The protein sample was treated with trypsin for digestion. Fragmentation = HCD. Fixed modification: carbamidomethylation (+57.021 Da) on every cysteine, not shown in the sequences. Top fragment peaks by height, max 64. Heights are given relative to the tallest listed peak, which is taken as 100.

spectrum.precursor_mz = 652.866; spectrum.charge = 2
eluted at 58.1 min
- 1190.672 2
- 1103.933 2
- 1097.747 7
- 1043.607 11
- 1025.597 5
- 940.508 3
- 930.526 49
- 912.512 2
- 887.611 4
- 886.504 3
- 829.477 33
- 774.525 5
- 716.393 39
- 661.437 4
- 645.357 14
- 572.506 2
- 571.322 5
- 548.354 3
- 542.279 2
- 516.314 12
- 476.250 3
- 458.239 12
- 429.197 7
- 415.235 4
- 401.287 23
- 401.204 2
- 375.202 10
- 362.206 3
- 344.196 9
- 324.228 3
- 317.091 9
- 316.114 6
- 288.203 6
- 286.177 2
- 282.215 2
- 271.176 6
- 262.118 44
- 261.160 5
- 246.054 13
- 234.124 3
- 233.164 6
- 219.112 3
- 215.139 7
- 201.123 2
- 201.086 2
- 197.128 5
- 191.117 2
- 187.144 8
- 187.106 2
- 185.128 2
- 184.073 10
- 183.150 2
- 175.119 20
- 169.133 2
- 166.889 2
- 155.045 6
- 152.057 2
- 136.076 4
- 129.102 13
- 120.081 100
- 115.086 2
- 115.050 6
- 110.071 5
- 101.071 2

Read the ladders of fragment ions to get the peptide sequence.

The precursor at m/z 652.866, charge 2+, has a neutral mass of 1303.717 Da.

y series (read from the C-terminus; start 19.018, water plus a proton):
y1 175.119: +156.101 = R
y2 288.203: +113.084 = L/I
y3 401.287: +113.084 = L/I
y4 516.314: +115.027 = D
y5 645.357: +129.043 = E
y6 716.393: +71.036 = A
y7 829.477: +113.084 = L/I
y8 930.526: +101.049 = T
y9 1043.607: +113.081 = L/I
y10 1190.672: +147.065 = F
From: last y ion; to: whole peptide (MH+); difference: 114.05 = maybe N, or G + G

The b ladder begins at 1.007 (a proton) and is read from the N-terminus:
b? 115.050: +114.043 = maybe N, or G + G
b? 262.118: +147.068 = F
b? 375.202: +113.084 = L/I
b? 476.250: +101.048 = T

Combined: <114.043>FLTLAEDLLR. These steps give only the mass of each gap. I and L are not distinguished.

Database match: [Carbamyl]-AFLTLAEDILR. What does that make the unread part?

Gap 114.043 -> [Carbamyl]-A (114.043)
Peptide mass: 1303.714 Da (calculated).

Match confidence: 99%
Fragment annotation:
- 115.05: b1
- 120.08: imm F
- 175.12: y1
- 185.13: internal LA
- 187.14: internal LT-CO
- 197.13: internal LT-H2O
- 201.09: internal AE
- 215.14: internal LT
- 233.16: internal FL-CO
- 234.12: a2
- 261.16: internal FL
- 262.12: b2
- 271.18: y2-NH3
- 286.18: internal TLA
- 288.20: y2
- 316.11: internal AED
- 344.20: internal FLT-H2O
- 362.21: internal FLT
- 375.20: b3
- 401.29: y3
- 429.20: internal LAED
- 458.24: b4-H2O
- 476.25: b4
- 516.31: y4
- 571.32: b5-H2O
- 645.36: y5
- 716.39: y6
- 829.48: y7
- 912.51: y8-H2O
- 930.53: y8
- 1025.60: y9-H2O
- 1043.61: y9
- 1190.67: y10